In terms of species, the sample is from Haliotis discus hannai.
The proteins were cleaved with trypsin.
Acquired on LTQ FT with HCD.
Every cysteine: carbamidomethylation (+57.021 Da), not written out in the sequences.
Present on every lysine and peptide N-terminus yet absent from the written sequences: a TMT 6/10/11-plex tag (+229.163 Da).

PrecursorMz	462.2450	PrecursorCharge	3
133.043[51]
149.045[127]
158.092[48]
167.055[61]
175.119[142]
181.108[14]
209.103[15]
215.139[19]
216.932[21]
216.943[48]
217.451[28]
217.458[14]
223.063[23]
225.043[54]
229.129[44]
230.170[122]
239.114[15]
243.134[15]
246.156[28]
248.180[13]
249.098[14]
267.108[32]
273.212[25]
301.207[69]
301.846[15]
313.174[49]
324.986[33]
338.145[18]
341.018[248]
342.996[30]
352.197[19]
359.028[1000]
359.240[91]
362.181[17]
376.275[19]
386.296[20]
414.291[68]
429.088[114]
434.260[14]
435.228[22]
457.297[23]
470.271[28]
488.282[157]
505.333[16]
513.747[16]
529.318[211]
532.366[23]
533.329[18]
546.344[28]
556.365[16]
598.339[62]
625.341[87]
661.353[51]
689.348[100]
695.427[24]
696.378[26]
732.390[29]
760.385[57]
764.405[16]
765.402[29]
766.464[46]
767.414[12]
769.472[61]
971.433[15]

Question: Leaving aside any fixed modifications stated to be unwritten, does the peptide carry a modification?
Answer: No, nothing to report.

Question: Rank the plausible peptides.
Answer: AIDCAHELAR, probability 99%

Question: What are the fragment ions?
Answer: 529.318 is b3 | 488.282 is y4 | 175.119 is y1 | 230.170 is cleaved tag | 689.348 is b4 | 359.240 is y3 | 625.341 is y5 | 301.207 is b1 | 414.291 is b2 | 760.385 is b5 | 661.353 is a4 | 133.043 is immonium C(cam) | 313.174 is y5^2+ | 158.092 is y1-NH3 | 229.129 is y2-NH3 | 732.390 is a5 | 246.156 is y2 | 470.271 is y4-H2O | 696.378 is y6 | 273.212 is a1 | 386.296 is a2 | 338.145 is internal-AHE | 513.747 is b7^2+ | 971.433 is y8

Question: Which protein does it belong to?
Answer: Hemocyanin type 1 (A0A7R6RYX0), residues 250 to 259.